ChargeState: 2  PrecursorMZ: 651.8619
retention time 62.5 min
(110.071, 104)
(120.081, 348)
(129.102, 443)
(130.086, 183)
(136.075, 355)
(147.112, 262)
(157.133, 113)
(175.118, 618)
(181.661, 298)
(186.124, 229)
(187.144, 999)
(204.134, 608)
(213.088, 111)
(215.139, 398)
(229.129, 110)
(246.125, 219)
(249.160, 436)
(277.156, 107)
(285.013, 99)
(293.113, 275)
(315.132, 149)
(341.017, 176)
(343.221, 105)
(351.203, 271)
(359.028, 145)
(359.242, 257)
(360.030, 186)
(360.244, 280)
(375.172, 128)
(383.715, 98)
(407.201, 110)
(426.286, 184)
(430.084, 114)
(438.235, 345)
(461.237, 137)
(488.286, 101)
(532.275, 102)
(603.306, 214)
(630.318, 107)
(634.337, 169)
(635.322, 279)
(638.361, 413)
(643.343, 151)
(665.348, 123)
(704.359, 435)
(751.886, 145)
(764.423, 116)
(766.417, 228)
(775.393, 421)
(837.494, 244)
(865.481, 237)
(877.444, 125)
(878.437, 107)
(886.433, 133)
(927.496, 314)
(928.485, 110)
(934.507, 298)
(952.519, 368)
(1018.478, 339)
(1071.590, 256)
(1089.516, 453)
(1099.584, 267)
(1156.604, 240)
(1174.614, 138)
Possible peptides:
1. VGLRPDQVSFGK (prob. 0.99)
Modifications: none
Chemical formula: C58H95N17O17
Share of listed intensity explained: 37%
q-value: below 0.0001
Protein match: Acyl-CoA dehydrogenase FadE7 (fadE7, P95208)
Taxon: Mycobacterium tuberculosis
Measured neutral mass: 1301.709 Da
Residues whose order the peaks leave open: V1-R4, P5-D6
Explained peaks: 120.081 F immonium, 129.102 a2, 130.086 y1-NH3, 147.112 y1, 186.124 y2-H2O, 204.134 y2, 351.203 y3, 383.715 b7++, 426.286 b4, 438.235 y4, 638.361 b6, 643.343 precursor-NH3++, 766.417 b7, 837.494 a8, 865.481 b8, 877.444 y8, 934.507 b9-H2O, 952.519 b9, 1071.590 a10, 1099.584 b10, 1156.604 b11

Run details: Sample species: Mycobacterium tuberculosis H37Rv. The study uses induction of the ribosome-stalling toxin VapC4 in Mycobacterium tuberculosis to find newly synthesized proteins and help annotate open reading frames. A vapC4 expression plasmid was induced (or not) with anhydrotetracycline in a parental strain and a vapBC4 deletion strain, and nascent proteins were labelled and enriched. Digestion: trypsin. The data come from Orbitrap Eclipse.